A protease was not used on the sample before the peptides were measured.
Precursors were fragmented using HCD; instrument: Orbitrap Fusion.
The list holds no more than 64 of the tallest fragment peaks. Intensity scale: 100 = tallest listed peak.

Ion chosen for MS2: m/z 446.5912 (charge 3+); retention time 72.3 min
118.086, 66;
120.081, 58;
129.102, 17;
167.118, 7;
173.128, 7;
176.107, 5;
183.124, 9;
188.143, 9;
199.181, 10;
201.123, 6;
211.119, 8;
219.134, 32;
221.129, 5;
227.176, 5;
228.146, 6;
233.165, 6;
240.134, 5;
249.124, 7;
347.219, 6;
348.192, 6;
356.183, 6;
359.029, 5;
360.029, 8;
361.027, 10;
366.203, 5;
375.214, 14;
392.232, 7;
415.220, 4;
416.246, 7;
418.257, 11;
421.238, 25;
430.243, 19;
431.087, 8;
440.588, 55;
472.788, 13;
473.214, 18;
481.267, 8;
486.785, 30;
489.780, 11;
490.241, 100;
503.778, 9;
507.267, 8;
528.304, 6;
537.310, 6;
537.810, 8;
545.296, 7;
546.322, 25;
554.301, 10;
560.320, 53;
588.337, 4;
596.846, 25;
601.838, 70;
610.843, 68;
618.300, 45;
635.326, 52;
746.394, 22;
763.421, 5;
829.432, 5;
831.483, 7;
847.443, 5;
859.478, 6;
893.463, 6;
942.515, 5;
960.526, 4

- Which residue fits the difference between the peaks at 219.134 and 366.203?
  The peaks are 147.069 apart, matching phenylalanine (F) with residue mass 147.068.

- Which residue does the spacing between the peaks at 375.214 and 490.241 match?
  Difference 115.027, in line with aspartate (D) (residue mass 115.027).

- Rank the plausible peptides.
  RAFDQKLIFTV, 99%

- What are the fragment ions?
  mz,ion
118.086,y1 +V
219.134,y2 +T
366.203,y3 +F
228.146,b2 +RA
375.214,b3 +F
490.241,b4 +D
618.300,b5 +Q
746.394,b6 +K
859.478,b7 +L
430.243,b7^2
486.785,b8^2 +I
560.320,b9^2 +F
610.843,b10^2 +T
201.123,y2-18
348.192,y3-18
211.119,b2-17
473.214,b4-17
421.238,b7-18^2
601.838,b10-18^2
347.219,a3
831.483,a7
440.588,parent-18^3
199.181,int LI-28
221.129,int FT-28
227.176,int LI
249.124,int FT
120.081,Imm-F

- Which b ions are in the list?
  b2, b3, b4, b5, b6, b7, b8, b9 and b10.

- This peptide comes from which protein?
  E3 ubiquitin-protein ligase DTX3L (DTX3L, Q8TDB6), residues 679 to 689.

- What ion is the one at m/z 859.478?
  The signal at m/z 859.478 is annotated b7: the first 7 residues (RAFDQKL), charge 1+.

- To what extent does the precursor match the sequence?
  The theoretical m/z is 446.5907, which gives an error of +1.1 ppm.